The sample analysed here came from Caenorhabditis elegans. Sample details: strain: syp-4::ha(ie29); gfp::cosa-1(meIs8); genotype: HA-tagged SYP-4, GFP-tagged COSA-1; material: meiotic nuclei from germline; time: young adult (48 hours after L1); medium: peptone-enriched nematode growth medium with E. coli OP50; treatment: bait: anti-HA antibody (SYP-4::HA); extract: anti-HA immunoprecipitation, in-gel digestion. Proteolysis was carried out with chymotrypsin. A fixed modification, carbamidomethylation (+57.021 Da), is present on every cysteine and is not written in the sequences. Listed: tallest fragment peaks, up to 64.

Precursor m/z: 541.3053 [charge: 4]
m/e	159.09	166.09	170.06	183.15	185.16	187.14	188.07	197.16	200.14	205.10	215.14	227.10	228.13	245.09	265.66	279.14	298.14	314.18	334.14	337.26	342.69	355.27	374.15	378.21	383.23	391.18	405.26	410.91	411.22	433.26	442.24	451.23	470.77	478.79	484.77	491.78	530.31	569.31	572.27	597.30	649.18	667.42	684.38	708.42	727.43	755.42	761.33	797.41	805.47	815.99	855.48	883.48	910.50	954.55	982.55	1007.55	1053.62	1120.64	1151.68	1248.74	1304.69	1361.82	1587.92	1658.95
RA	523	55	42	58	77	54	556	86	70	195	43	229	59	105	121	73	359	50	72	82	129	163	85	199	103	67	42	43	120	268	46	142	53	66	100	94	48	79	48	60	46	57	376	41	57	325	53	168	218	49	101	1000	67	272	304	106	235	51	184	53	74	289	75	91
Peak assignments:
y1 +W 205.10
y2 +W 391.18
b3 +KLL 355.27
b11 1151.68
b12 +P 1248.74
b13 +L 1361.82
b15 +PE 1587.92
b16 +A 1658.95
b3-18 337.26
Imm-W 159.09
Leading candidate: KLLPKAKGGEEPLPEAIWW (probable, 90%)
PTMs: none
Elemental formula: C104H160N24O26
Share of listed intensity explained: 19%
Backbone bonds with an ion: 8 of 18
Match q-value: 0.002
From protein: Probable citrate synthase, mitochondrial (cts-1, P34575)
Residues: 105-123
Species: Caenorhabditis elegans
Measured neutral mass: 2161.192 Da
Cleavage: one end was not made by the enzyme